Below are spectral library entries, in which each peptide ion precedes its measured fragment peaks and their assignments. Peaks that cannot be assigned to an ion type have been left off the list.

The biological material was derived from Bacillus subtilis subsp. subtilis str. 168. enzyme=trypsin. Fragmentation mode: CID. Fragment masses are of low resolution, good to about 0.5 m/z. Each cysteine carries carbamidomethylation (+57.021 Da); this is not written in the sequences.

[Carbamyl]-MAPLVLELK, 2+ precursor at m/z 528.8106
```text
175.04	1360 "b1"
246.04	1317 "b2"
260.19	441 "y2"
389.28	941 "y3"
406.26	10000 "y7^2+"
441.87	2164 "y8^2+"
485.28	799 "y4-NH3"
502.34	1042 "y4"
519.93	2910 "prec-H2O^2+"
555.35	663 "b5"
601.48	812 "y5"
668.54	839 "b6"
714.60	538 "y6"
811.55	6328 "y7"
882.63	2561 "y8"
```
How sure: 85%

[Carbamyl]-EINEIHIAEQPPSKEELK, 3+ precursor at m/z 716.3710
```text
260.16	1116 "y2"
464.37	6172 "y8^2+"
529.25	1251 "b4"
621.65	2179 "y16^3+"
628.66	1906 "y11^2+"
659.21	6387 "b11^2+ or y17^3+"
685.28	2812 "y12^2+"
753.42	3765 "y13^2+"
779.49	1174 "b6"
810.15	4653 "y14^2+"
830.55	2412 "y7"
874.84	3767 "y15^2+"
892.57	1046 "b7"
922.69	991 "y16-H2O^2+"
927.53	5605 "y8"
928.63	2021 "y8 13C"
931.74	10000 "y16^2+"
944.73	7471 "b16^2+"
988.29	5146 "y17^2+"
1092.53	2283 "b9"
1220.62	2795 "b10"
1221.71	1736 "b10 13C"
```
How sure: 85%